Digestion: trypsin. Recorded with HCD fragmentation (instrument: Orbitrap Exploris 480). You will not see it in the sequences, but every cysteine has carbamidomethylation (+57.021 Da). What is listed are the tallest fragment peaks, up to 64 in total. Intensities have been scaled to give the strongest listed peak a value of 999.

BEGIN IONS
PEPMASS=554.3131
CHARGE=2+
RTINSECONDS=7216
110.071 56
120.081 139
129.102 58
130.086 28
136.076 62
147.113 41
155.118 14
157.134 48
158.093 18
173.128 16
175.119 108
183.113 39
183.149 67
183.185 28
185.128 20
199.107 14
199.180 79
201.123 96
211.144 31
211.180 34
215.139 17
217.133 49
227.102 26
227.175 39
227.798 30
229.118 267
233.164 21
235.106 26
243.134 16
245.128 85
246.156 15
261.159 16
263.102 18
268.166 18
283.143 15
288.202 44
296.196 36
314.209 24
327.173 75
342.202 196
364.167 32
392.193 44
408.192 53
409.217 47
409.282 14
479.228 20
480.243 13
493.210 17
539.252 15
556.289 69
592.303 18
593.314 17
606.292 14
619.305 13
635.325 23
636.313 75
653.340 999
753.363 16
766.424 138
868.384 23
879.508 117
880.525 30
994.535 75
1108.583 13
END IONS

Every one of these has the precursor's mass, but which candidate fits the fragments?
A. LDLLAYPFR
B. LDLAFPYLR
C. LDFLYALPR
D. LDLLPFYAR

LDLLPFYAR, choice D. Matched b and y ion counts: 8 for A, 7 for B, 4 for C and 11 for D.

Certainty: high
Peak assignments: 120.081 [imm(F)]; 136.076 [imm(Y)]; 158.093 [y1-NH3+]; 175.119 [y1+]; 183.149 [internal LP-CO]; 199.180 [internal LL-CO]; 201.123 [a2+]; 211.144 [internal LP]; 217.133 [internal PF-CO]; 227.175 [internal LL]; 229.118 [b2+]; 235.106 [internal YA]; 245.128 [internal PF]; 246.156 [y2+]; 314.209 [a3+]; 327.173 [y5++]; 342.202 [b3+]; 392.193 [y3-NH3+]; 408.192 [internal PFY]; 409.217 [y3+]; 479.228 [internal PFYA]; 556.289 [y4+]; 636.313 [y5-NH3+]; 653.340 [y5+]; 766.424 [y6+]; 879.508 [y7+]; 994.535 [y8+]